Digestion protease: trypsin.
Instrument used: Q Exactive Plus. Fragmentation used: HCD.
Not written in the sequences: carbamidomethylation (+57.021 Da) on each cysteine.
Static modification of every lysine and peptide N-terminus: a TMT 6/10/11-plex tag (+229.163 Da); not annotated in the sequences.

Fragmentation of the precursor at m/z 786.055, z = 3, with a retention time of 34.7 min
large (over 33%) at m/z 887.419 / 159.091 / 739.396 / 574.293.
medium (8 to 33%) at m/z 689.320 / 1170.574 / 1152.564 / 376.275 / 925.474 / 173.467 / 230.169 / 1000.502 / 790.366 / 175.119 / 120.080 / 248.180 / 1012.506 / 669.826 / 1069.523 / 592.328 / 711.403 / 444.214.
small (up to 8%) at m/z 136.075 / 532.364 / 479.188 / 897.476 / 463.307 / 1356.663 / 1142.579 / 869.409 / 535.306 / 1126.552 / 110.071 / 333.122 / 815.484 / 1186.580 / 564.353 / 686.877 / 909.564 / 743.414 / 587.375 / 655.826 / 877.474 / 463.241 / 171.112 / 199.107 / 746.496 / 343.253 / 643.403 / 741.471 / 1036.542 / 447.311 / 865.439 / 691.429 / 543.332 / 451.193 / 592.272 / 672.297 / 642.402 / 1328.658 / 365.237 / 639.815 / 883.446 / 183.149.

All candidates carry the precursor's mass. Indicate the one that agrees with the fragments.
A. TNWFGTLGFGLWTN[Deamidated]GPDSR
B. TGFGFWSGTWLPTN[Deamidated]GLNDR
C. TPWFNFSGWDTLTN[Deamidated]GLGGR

Best fit: B
The b and y ion matches total 1 for A, 16 for B and 2 for C.

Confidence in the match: near certain
Matched peaks: [(120.08, "imm F"), (159.09, "imm W"), (171.11, "GL internal"), (175.12, "y1"), (199.11, "PT internal"), (230.17, "tag ion"), (444.21, "y8^2+"), (535.31, "b3"), (574.29, "y5"), (592.33, "b4"), (672.30, "y6-NH3"), (689.32, "y6"), (711.40, "a5"), (739.40, "b5"), (790.37, "y7"), (869.41, "y8-H2O"), (887.42, "y8"), (897.48, "a6"), (925.47, "b6"), (1000.50, "y9"), (1012.51, "b7"), (1069.52, "b8"), (1142.58, "a9"), (1152.56, "b9-H2O"), (1170.57, "b9"), (1186.58, "y10"), (1328.66, "a10"), (1356.66, "b10")]